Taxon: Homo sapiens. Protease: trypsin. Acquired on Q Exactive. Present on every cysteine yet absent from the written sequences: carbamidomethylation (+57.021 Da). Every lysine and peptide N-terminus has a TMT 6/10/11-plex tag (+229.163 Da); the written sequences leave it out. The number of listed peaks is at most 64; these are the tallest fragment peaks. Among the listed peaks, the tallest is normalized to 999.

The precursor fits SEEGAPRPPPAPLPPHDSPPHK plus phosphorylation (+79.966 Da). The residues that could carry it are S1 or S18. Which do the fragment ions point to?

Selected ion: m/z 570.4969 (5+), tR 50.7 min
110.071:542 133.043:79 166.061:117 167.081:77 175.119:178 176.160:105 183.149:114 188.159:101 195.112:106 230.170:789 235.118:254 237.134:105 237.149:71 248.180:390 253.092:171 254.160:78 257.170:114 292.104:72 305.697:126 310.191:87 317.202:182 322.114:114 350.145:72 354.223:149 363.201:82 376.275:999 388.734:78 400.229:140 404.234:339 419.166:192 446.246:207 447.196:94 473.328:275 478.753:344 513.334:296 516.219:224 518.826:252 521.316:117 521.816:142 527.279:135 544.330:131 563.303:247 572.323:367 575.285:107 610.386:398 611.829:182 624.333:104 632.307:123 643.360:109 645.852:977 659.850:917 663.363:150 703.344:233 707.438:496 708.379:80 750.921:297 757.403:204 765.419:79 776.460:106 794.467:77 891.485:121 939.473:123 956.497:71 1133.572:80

The modification is placed on S18, which gives SEEGAPRPPPAPLPPHDS[+79.9663]PPHK. Supporting ion data: b7++ at 478.753, b11++ at 659.850 and b5 at 703.344. Fit: S18, not S1.

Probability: 99%
Marked peaks: 110.07 is imm H, 195.11 is internal PP, 230.17 is tag ion, 235.12 is internal PH, 253.09 is internal HD, 254.16 is internal PR, 257.17 is y2++, 305.70 is y3++, 317.20 is b1, 350.15 is internal PHD, 354.22 is y4++, 363.20 is internal PPPA, 376.28 is y1, 388.73 is y5-H3PO4++, 446.25 is b2, 447.20 is internal PPHD, 478.75 is b7++, 513.33 is y2, 527.28 is b8++, 563.30 is y8-H3PO4++, 575.29 is b3, 610.39 is y3, 611.83 is y9-H3PO4++, 624.33 is b10++, 632.31 is b4, 659.85 is b11++, 703.34 is b5, 707.44 is y4, 708.38 is b12++, 776.46 is y5-H3PO4, 891.49 is y6-H3PO4, 939.47 is b7-NH3, 956.50 is b7, 1133.57 is b9-NH3